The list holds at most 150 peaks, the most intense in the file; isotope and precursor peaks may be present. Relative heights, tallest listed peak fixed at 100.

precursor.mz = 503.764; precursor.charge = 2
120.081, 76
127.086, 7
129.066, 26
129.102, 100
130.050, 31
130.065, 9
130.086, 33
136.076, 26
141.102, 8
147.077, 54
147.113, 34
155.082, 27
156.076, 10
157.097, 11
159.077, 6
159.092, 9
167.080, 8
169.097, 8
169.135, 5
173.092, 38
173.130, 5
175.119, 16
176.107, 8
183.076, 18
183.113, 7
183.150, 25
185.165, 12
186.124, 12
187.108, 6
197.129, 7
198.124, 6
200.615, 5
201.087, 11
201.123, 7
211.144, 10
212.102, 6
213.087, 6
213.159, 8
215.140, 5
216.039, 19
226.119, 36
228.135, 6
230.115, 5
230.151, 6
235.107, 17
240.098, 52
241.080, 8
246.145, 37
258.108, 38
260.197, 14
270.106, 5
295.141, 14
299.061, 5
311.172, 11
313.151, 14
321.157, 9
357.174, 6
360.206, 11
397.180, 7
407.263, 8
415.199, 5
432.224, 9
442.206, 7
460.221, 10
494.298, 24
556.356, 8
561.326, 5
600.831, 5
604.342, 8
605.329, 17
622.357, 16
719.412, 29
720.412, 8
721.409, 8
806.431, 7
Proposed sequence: EASPQSFLK (99%)
Elemental formula: C45H71N11O15
Theoretical neutral mass: 1005.5131 Da
Intensity explained: 41%
Bonds covered: 7 of 8
Precursor neutral mass: 1005.513 Da
Interpreted peaks: 147.113 y1; 260.197 y2; 407.263 y3; 494.298 y4; 622.357 y5; 719.412 y6; 360.206 y6++; 806.431 y7; 201.087 b2; 129.102 y1-H2O; 130.086 y1-NH3; 604.342 y5-H2O; 605.329 y5-NH3; 183.076 b2-H2O; 270.106 b3-H2O; 173.092 a2; 295.141 int SPQ-H2O; 313.151 int SPQ; 460.221 int PQSF; 120.081 imm F; 720.412 y6 isotope

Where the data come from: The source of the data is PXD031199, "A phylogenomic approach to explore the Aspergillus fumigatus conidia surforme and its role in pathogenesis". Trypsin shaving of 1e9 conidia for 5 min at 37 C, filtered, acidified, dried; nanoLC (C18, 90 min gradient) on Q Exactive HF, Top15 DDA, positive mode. Experimental condition: material: conidial surface peptides (trypsin shaving); medium: potato dextrose agar. Digestion was done with trypsin. The instrument was Q Exactive HF.